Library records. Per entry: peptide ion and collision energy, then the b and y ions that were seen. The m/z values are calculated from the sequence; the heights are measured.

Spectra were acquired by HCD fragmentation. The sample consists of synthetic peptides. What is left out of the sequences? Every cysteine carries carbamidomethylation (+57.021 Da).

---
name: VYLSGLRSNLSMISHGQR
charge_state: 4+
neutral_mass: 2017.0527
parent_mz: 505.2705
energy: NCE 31
masses: [175.12, 249.13, 263.14, 292.65, 349.19, 360.20, 376.22, 414.71, 458.23, 497.26, 519.28, 548.29, 584.29, 585.98, 615.31, 615.32, 640.34, 697.37, 778.41, 821.93, 828.41, 878.47, 915.45]
heights: [6, 8, 31, 16, 8, 20, 2, 7, 6, 22, 8, 42, 57, 100, 2, 2, 19, 25, 12, 57, 14, 6, 9]
ion: ["y1", "y4²⁺", "b2", "y5²⁺", "y6²⁺", "y3", "b3", "y7²⁺", "y8²⁺", "y4", "y14³⁺", "y15³⁺", "y5", "y16³⁺", "y11²⁺", "b17³⁺", "y17³⁺", "y6", "y14²⁺", "y15²⁺", "y7", "y16²⁺", "y8"]

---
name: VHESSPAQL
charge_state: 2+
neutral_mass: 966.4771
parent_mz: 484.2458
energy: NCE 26
masses: [132.10, 237.13, 260.16, 319.15, 331.20, 354.67, 366.18, 418.70, 428.25, 453.21, 540.24, 637.29, 708.33, 836.39]
heights: [23, 10, 18, 63, 3, 42, 8, 11, 8, 5, 55, 3, 100, 37]
ion: ["y1", "b2", "y2", "b6²⁺", "y3", "b7²⁺", "b3", "b8²⁺", "y4", "b4", "b5", "b6", "b7", "b8"]

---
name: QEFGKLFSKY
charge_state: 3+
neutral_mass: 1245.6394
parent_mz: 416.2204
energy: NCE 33
masses: [182.08, 199.11, 258.11, 310.18, 329.18, 393.23, 397.21, 421.74, 469.24, 495.28, 533.29, 544.28, 657.36, 785.46, 842.48]
heights: [100, 7, 12, 88, 26, 14, 84, 39, 6, 26, 22, 97, 50, 9, 20]
ion: ["y1", "y3²⁺", "b2", "y2", "y5²⁺", "y6²⁺", "y3", "y7²⁺", "b8²⁺", "y8²⁺", "b9²⁺", "y4", "y5", "y6", "y7"]

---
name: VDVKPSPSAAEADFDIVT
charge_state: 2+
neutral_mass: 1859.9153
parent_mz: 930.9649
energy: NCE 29
masses: [120.07, 215.10, 219.13, 314.17, 332.22, 441.24, 442.27, 476.76, 539.32, 541.28, 576.80, 626.35, 634.31, 707.85, 723.40, 765.36, 810.44, 821.90, 871.44, 881.47, 952.51, 1081.55, 1152.59, 1235.58, 1267.62, 1414.68, 1419.66, 1529.71, 1642.80]
heights: [2, 14, 30, 17, 2, 6, 10, 20, 3, 35, 15, 15, 49, 8, 1, 100, 8, 11, 3, 23, 29, 35, 16, 2, 22, 5, 2, 45, 12]
ion: ["y1", "b2", "y2", "b3", "y3", "b9²⁺", "b4", "b10²⁺", "b5", "b11²⁺", "b12²⁺", "b6", "b13²⁺", "b14²⁺", "b7", "b15²⁺", "b8", "b16²⁺", "b17²⁺", "b9", "b10", "b11", "b12", "y12", "b13", "b14", "y14", "b15", "b16"]

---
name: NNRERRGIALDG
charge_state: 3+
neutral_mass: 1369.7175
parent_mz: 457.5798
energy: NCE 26
masses: [191.07, 304.15, 413.72, 429.25, 442.23, 493.77, 498.78, 514.24, 534.29, 590.84, 648.35]
heights: [100, 12, 19, 90, 7, 10, 10, 40, 42, 62, 36]
ion: ["y2", "y3", "b6²⁺", "y8²⁺", "b7²⁺", "y9²⁺", "b8²⁺", "b4", "b9²⁺", "b10²⁺", "b11²⁺"]

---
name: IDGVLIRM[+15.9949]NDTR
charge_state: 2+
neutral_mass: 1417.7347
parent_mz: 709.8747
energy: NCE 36
masses: [175.12, 229.12, 276.17, 286.14, 385.21, 498.29, 505.24, 595.82, 652.27, 767.48, 1143.58]
heights: [11, 2, 100, 7, 6, 2, 1, 5, 1, 1, 5]
ion: ["y1", "b2", "y2", "b3", "b4", "b5", "y4", "y10²⁺", "y5", "b7", "b10"]